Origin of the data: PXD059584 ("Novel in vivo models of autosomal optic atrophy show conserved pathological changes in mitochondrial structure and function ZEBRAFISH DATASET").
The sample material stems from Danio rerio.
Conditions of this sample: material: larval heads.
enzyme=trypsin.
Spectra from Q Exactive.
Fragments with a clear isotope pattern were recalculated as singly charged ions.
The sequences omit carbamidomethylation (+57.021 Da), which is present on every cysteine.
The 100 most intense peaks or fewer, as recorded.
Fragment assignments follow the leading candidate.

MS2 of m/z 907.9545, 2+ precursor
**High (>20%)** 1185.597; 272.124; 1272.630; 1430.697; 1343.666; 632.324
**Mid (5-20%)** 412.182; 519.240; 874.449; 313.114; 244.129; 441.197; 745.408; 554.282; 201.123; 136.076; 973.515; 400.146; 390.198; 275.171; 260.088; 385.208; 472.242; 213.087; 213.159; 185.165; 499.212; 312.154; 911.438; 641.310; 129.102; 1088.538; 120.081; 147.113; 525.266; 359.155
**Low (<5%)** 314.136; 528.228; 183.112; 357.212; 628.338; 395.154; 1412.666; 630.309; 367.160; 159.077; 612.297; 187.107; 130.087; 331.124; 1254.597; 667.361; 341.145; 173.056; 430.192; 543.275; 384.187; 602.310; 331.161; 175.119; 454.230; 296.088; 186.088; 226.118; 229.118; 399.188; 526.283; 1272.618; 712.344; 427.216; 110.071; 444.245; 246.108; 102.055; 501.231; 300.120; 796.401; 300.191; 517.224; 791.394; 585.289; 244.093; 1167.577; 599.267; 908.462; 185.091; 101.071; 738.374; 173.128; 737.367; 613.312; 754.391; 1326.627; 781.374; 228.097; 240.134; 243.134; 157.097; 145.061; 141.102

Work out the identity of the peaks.
y1+ +K (147.113), y3+ +GA (275.171), y4+ +D (390.198), y5+ +E (519.240), y6+ +I (632.324), y7+ +I (745.408), y8+ +E (874.449), y9+ +V (973.515), y10+ +D (1088.538), y11+ +P (1185.597), y12+ +S (1272.630), y13+ +A (1343.666), y14+ +S (1430.697), b2+ +GD (173.056), b3+ +V (272.124), b4+ +L (385.208), b5+ +S (472.242), b6+ +A (543.275), b7+ +S (630.309), y1-H2O+ (129.102), y1-NH3+ (130.087), y2-NH3+ (201.123), y5-H2O+ (501.231), y11-H2O+ (1167.577), b5-H2O+ (454.230), b6-H2O+ (525.266), b7-H2O+ (612.297), a2+ (145.061), a3+ (244.129), a4+ (357.212), a5+ (444.245), a7+ (602.310), internal SP-CO (157.097), internal SA (159.077), internal SP (185.091), internal VL-CO (185.165), internal PD (213.087), internal VL (213.159), internal SAS-H2O (228.097), internal VE (229.118), internal EI (243.134), internal DGA (244.093), internal SAS (246.108), internal SPD (300.120), internal VLS (300.191), internal PDV (312.154), internal SPDV (399.188), internal PDVE (441.197), internal PDVEI (554.282), internal PDVEII (667.361), E immonium (102.055)

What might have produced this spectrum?
1. GDVLSASPDVEIIEDGAK: almost certain

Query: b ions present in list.
b2, b3, b4, b5, b6 and b7.

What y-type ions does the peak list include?
y1, y3, y4, y5, y6, y7, y8, y9, y10, y11, y12, y13 and y14.